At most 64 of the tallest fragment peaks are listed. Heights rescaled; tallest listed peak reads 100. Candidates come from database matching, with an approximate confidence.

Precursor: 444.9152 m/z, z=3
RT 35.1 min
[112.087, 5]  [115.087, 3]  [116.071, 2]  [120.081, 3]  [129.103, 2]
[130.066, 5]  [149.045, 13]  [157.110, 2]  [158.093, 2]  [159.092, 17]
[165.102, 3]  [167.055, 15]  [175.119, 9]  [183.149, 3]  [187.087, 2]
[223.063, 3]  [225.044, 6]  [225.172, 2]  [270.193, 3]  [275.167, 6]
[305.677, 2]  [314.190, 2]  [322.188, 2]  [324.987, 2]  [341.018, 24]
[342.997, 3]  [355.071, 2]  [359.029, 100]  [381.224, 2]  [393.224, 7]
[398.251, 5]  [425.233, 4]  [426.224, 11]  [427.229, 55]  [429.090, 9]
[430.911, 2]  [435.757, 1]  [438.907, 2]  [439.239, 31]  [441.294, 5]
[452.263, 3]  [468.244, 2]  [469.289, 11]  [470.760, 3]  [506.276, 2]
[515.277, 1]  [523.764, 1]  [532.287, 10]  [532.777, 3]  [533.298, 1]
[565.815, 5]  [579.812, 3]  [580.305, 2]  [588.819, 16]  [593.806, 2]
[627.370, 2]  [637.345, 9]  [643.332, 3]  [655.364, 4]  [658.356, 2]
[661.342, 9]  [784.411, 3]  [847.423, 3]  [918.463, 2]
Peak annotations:
- 175.119: y1+ +R
- 322.188: y2+ +F
- 393.224: y3+ +A
- 275.167: y4++ +R
- 468.244: y7++ +AWE
- 588.819: y9++ +LQ
- 270.193: b2+ +RL
- 398.251: b3+ +Q
- 469.289: b4+ +A
- 655.364: b5+ +W
- 784.411: b6+ +E
- 470.760: b7++ +R
- 506.276: b8++ +A
- 579.812: b9++ +F
- 157.110: y1-H2O+
- 158.093: y1-NH3+
- 661.342: y5-NH3+
- 847.423: y6-NH3+
- 918.463: y7-NH3+
- 523.764: y8-NH3++
- 580.305: y9-NH3++
- 381.224: b3-NH3+
- 452.263: b4-NH3+
- 441.294: a4+
- 627.370: a5+
- 438.907: p-H2O+++
- 439.239: p-NH3+++
- 112.087: immonium R-NH3
- 120.081: immonium F
- 159.092: immonium W
Best match: RLQAWERAFR
Estimated probability: 99%
Chemical formula: C60H93N21O14
Calculated mass: 1331.7211 Da
Explained intensity: 35%
Bond coverage: 9 of 9
From protein: ATP-dependent DNA helicase Q4 (RECQL4, O94761)
Protein positions: 10-19
Observed mass: 1331.724 Da
Order taken from the database: none

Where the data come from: Sampled organism(s): Homo sapiens. The sample: strain: BT245; material: cells; genotype: H3K27M mutant (parental); health: diffuse midline glioma, H3K27-altered; treatment: untreated; medium: tumour stem medium; extract: HLA class I immunoprecipitation (W6/32). Keep in mind that nobody digested this sample with a protease before measuring it. The peptide ions were fragmented by HCD; the mass spectrometer was Orbitrap Exploris 480.